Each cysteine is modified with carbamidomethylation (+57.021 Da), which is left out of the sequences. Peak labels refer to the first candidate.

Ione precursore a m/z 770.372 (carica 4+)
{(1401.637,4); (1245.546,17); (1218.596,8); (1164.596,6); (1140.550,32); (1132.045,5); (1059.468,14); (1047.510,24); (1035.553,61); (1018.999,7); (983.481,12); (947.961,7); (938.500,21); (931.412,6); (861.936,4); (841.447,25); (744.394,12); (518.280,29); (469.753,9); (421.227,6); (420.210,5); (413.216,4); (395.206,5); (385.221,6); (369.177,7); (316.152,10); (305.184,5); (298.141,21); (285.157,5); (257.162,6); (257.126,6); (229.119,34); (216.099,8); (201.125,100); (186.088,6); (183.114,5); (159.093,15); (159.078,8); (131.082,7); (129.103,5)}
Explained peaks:
y3 +ASK: 305.18
y4 +D: 420.21
y7 +PQV: 744.39
y8 +P: 841.45
y8++: 421.23
y9 +P: 938.50
y9++: 469.75
y10 +P: 1035.55
y10++: 518.28
y11 +E: 1164.60
y16++: 861.94
y18++ +GD: 947.96
y19++ +A: 983.48
y20++ +A: 1019.00
y21++ +G: 1047.51
y22++ +W: 1140.55
y24++ +GV: 1218.60
b2 +DL: 229.12
b3 +S: 316.15
y1-H2O: 129.10
y22-NH3++: 1132.05
b3-H2O: 298.14
b4-H2O: 369.18
a2: 201.13
int. SA-CO: 131.08
int. SA: 159.08
int. GAG: 186.09
int. SAG: 216.10
int. AGAG: 257.13
int. GAGV: 285.16
immonium W: 159.09
Sequence: DLSAGAGAGVWGAAGDAHHNVEPPPPQVDASK
Match confidence: 0.99
Modified residues: none
Chemical formula: C133H200N40O45
Explained intensity: 88%
Bonds covered: 16 of 31
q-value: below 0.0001
Protein: Ankyrin repeat domain-containing protein 17 isoform X1 (LOC113496677, A0A7E5VUF2)
Protein positions: 2247-2278
Precursor neutral mass: 3077.459 Da

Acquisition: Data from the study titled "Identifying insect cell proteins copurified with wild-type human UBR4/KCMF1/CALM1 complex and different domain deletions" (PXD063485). In terms of species, the sample is from Trichoplusia ni. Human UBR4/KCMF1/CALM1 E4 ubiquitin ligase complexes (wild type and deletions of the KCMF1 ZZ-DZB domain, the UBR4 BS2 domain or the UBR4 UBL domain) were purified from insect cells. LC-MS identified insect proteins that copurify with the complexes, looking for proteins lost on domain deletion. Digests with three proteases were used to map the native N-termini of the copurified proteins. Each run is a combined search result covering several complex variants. Conditions of this sample: strain: High Five cells; material: purified recombinant human UBR4/KCMF1/CALM1 complex with copurified insect proteins; extract: HisTrap affinity and size-exclusion purification. enzyme=trypsin. The instrument was Orbitrap Exploris 480, and the fragmentation method was HCD.